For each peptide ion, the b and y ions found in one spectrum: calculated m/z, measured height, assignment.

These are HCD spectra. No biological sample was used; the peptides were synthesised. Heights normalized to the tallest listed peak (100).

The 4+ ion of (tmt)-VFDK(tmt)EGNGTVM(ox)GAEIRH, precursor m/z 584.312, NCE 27
156.0768;51 = y_1
312.1779;7 = y_2
313.1745;5 = y_5^2+
329.2386;3 = b_1
341.6852;8 = y_6^2+
415.2029;31 = y_7^2+
425.2619;20 = y_3
464.7371;15 = y_8^2+
474.7996;19 = b_4^2+
476.3070;5 = b_2
539.3209;24 = b_5^2+
554.3045;29 = y_4
567.8316;17 = b_6^2+
591.3340;10 = b_3
624.8531;22 = b_7^2+
625.3416;32 = y_5
653.3638;59 = b_8^2+
682.3631;97 = y_6
703.8876;100 = b_9^2+
727.0576;12 = b_16^3+
753.4219;59 = b_10^2+
826.9396;3 = b_11^2+
829.3985;46 = y_7
855.4503;3 = b_12^2+
928.4669;7 = y_8

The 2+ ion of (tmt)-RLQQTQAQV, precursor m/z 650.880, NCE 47
118.0863;24 = y_1
246.1448;8 = y_2
378.2399;51 = b_4^2+
386.2713;47 = b_1
428.7637;51 = b_5^2+
492.7930;100 = b_6^2+
499.3554;33 = b_2
528.3116;16 = b_7^2+
627.4139;41 = b_3
755.4725;19 = b_4
856.5202;32 = b_5
984.5788;27 = b_6

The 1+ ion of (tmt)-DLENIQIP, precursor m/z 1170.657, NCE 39
116.0706;2 = y_1
345.1971;54 = b_1
458.2812;24 = b_2
587.3238;50 = b_3
701.3668;100 = b_4
814.4508;32 = b_5
942.5094;23 = b_6

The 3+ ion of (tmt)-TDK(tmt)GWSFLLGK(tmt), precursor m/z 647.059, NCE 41
331.2179;12 = b_1
376.2757;28 = y_1
402.2550;10 = b_3^2+
430.7657;18 = b_4^2+
433.2972;100 = y_2
446.2448;58 = b_2
523.8054;30 = b_5^2+
546.3813;74 = y_3
567.3214;67 = b_6^2+
640.8556;58 = b_7^2+
659.4653;33 = y_4
697.3976;31 = b_8^2+
747.4659;17 = y_9^2+
753.9397;7 = b_9^2+
782.4504;3 = b_10^2+
804.9793;4 = y_10^2+
806.5338;17 = y_5
860.5242;7 = b_4
893.5658;29 = y_6
1046.6035;4 = b_5
1079.6451;4 = y_7
1133.6355;5 = b_6
1136.6665;7 = y_8
1280.7040;5 = b_7
1393.7880;4 = b_8

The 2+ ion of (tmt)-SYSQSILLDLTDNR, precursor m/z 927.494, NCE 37
175.1190;20 = y_1
289.1619;100 = y_2
317.2022;22 = b_1
404.1888;4 = y_3
480.2656;16 = b_2
505.2365;4 = y_4
567.2976;13 = b_3
618.3206;64 = y_5
695.3562;18 = b_4
733.3475;8 = y_6
782.3882;34 = b_5
846.4316;8 = y_7
895.4723;32 = b_6
959.5156;11 = y_8
1008.5563;24 = b_7
1072.5997;5 = y_9
1121.6404;9 = b_8
1159.6317;9 = y_10
1236.6674;28 = b_9
1287.6903;5 = y_11
1349.7513;3 = b_10
1374.7223;10 = y_12
1537.7856;6 = y_13
1565.8260;6 = b_12
1679.8689;4 = b_13

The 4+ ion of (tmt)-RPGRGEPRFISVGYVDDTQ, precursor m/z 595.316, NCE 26
147.0764;52 = y_1
248.1241;18 = y_2
363.1510;2 = y_3
441.7590;7 = b_6^2+
478.1780;2 = y_4
527.9774;3 = b_12^3+
546.9845;8 = b_13^3+
601.3389;34 = b_14^3+
634.3618;38 = b_15^3+
672.7040;46 = b_16^3+
711.0464;100 = b_17^3+
744.7289;40 = b_18^3+
901.5048;1 = b_14^2+

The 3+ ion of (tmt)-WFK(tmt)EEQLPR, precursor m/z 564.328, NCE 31
175.1190;32 = y_1
272.1717;21 = y_2
385.2558;6 = y_3
416.2495;20 = b_1
460.7916;15 = b_3^2+
513.3143;35 = y_4
525.3129;40 = b_4^2+
563.3179;6 = b_2
589.8342;72 = b_5^2+
638.3666;47 = y_8^2+
642.3569;20 = y_5
653.8635;100 = b_6^2+
710.4055;97 = b_7^2+
758.9318;25 = b_8^2+
771.3995;8 = y_6

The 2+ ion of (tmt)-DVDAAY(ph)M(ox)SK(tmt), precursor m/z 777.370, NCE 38
345.1971;81 = b_1
376.2757;36 = y_1
444.2656;26 = b_2
463.3078;23 = y_2
559.2925;100 = b_3
610.3431;3 = y_3
630.3297;23 = b_4
701.3668;25 = b_5
924.4099;1 = y_5
944.3964;8 = b_6
995.4470;4 = y_6
1110.4740;1 = y_7

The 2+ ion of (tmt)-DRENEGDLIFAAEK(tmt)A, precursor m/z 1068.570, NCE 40
345.1971;22 = b_1
447.3128;50 = y_2
501.2982;12 = b_2
523.2410;24 = b_7^2+
576.3555;27 = y_3
579.7831;10 = b_8^2+
630.3409;11 = b_3
636.3251;10 = b_9^2+
647.3926;37 = y_4
709.8593;6 = b_10^2+
718.4297;19 = y_5
744.3838;7 = b_4
745.3779;8 = b_11^2+
845.4177;19 = b_13^2+
865.4981;23 = y_6
873.4264;16 = b_5
896.4756;11 = y_14^2+
930.4478;9 = b_6
978.5822;9 = y_7
1045.4747;100 = b_7
1091.6663;15 = y_8
1158.5588;7 = b_8
1263.7146;5 = y_10
1271.6429;5 = b_9
1418.7113;5 = b_10
1489.7484;4 = b_11
1635.8428;3 = y_13
1689.8281;4 = b_13

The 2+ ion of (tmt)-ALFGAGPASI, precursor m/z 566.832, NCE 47
132.1019;20 = y_1
219.1339;20 = y_2
301.2073;64 = b_1
387.2238;1 = y_4
414.2914;69 = b_2
561.3598;38 = b_3
618.3813;100 = b_4
689.4184;49 = b_5
746.4398;88 = b_6

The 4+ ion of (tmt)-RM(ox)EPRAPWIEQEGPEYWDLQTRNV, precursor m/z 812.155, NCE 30
331.6783;11 = b_3^2+
388.2303;16 = y_3
489.2780;47 = y_4
516.2671;8 = y_8^2+
547.2907;29 = b_11^3+
590.3049;33 = b_12^3+
609.3121;44 = b_13^3+
617.3365;64 = y_5
641.6630;9 = b_14^3+
662.3493;10 = b_3
684.6772;69 = b_15^3+
691.8818;12 = b_9^2+
710.8464;22 = y_11^2+
730.4206;51 = y_6
739.0316;26 = b_16^3+
739.3572;43 = y_12^2+
756.4031;29 = b_10^2+
820.4324;21 = b_11^2+
839.4004;52 = b_18^3+
845.4476;100 = y_7
884.9537;48 = b_12^2+
913.4645;77 = b_13^2+
1026.5122;93 = b_15^2+
1031.5269;70 = y_8
1108.0438;45 = b_16^2+
1194.5902;30 = y_9
1258.5969;20 = b_18^2+

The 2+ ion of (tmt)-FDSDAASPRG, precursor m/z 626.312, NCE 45
232.1404;3 = y_2
329.1932;30 = y_3
377.2386;14 = b_1
416.2252;12 = y_4
487.2623;10 = y_5
492.2656;45 = b_2
558.2994;100 = y_6
579.2976;10 = b_3
673.3264;4 = y_7
694.3245;98 = b_4
760.3584;35 = y_8
765.3616;47 = b_5
836.3987;20 = b_6
875.3854;4 = y_9
923.4308;7 = b_7

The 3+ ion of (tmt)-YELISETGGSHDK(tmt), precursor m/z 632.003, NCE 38
314.6844;62 = y_3^2+
358.2004;8 = y_4^2+
376.2757;100 = y_1
386.7112;10 = y_5^2+
393.2336;10 = b_1
415.2219;22 = y_6^2+
465.7458;16 = y_7^2+
491.3027;78 = y_2
522.2761;47 = b_2
628.3616;29 = y_3
635.3602;78 = b_3
748.4443;48 = b_4
772.4151;14 = y_5
829.4365;26 = y_6
835.4763;22 = b_5
930.4843;13 = y_7
964.5189;19 = b_6
1146.5588;9 = y_9
1179.6095;10 = b_9